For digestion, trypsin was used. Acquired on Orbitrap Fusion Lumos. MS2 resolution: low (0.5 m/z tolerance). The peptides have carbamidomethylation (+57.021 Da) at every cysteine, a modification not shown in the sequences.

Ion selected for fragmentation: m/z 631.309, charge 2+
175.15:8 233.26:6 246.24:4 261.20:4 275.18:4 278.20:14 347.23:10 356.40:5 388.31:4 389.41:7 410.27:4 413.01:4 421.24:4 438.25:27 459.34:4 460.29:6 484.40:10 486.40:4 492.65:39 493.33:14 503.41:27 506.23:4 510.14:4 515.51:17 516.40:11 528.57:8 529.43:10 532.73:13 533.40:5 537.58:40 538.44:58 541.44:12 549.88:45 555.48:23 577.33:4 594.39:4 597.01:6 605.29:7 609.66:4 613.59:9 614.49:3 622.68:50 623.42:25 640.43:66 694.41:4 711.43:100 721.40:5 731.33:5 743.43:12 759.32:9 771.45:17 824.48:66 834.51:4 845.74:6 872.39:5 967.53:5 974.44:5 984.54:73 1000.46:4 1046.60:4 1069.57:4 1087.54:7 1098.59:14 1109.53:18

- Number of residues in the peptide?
  It has 10 residues.

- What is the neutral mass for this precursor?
  Mass (neutral) 1260.603 Da, computed as (m/z − 1.00728) × 2.

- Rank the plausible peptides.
  - YNCLAHNTIR - firm

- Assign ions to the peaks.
  175.15 y1, 261.20 b2-NH3, 278.20 b2, 347.23 y6-H2O^2, 356.40 y6^2, 389.41 y3, 410.27 a3, 413.01 y7^2, 421.24 b3-NH3, 438.25 b3, 486.40 y4-NH3, 492.65 y8^2, 503.41 y4, 533.40 b4-H2O, 549.88 y9^2, 594.39 a5, 605.29 b5-NH3, 622.68 p-H2O^2, 640.43 y5, 694.41 y6-NH3, 711.43 y6, 759.32 b6, 824.48 y7, 967.53 y8-NH3, 974.44 b8, 984.54 y8, 1069.57 b9-H2O, 1087.54 b9, 1098.59 y9